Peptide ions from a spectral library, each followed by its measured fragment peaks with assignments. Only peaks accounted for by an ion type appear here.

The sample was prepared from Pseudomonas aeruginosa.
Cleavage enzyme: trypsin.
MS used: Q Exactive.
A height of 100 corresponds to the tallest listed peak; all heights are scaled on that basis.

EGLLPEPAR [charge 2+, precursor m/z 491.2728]
    70.066   22 (immonium P)
    84.045   18 (immonium E-H2O)
    86.097   100 (immonium L/I)
    102.056   10 (a1)
    169.061   3 (b2-H2O)
    175.119   6 (y1)
    187.072   19 (b2)
    227.103   3 (internal PE)
    282.145   2 (b3-H2O)
    300.156   15 (b3)
    343.210   15 (y3)
    569.306   54 (y5)
Match probability: 95%

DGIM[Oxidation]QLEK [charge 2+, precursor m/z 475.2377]
    84.045   4 (immonium E-H2O)
    84.082   8 (immonium K-NH3)
    86.097   100 (immonium L/I)
    88.040   16 (a1)
    129.103   13 (y1-H2O)
    130.087   10 (y1-NH3)
    143.118   8 (internal GI-CO)
    145.061   5 (a2)
    147.113   11 (y1)
    171.113   2 (internal GI)
    173.056   5 (b2)
    258.145   8 (a3)
    276.102   6 (internal M[Oxidation]Q)
    276.156   6 (y2)
    286.140   2 (b3)
    389.240   2 (y3)
    664.336   8 (y5)
Match probability: 99%